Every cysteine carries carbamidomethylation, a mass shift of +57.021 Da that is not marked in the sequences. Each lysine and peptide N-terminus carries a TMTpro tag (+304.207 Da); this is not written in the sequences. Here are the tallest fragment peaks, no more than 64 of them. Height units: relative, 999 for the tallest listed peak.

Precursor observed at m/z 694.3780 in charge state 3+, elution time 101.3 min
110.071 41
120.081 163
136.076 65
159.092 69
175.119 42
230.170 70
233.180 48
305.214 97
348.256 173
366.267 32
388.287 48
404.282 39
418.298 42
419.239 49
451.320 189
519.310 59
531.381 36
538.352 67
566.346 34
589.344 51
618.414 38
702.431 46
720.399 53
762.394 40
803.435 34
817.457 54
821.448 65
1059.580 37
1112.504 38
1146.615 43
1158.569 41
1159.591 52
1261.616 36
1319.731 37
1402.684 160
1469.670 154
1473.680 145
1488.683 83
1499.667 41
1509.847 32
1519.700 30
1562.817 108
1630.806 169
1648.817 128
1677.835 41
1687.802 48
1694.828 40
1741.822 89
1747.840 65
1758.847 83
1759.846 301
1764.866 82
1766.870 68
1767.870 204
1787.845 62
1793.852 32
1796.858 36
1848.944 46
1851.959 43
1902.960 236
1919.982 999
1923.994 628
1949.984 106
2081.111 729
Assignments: nothing assigned
ID: none found
Observed mass: 2080.112 Da

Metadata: Sample organism: Rattus norvegicus. Sample details: material: hippocampus; time: aged (70 weeks old at start); tmt mix: ethanol gavage and water gavage rats; fraction: 10. The proteins had been digested by trypsin. MS/MS acquired on Q Exactive HF.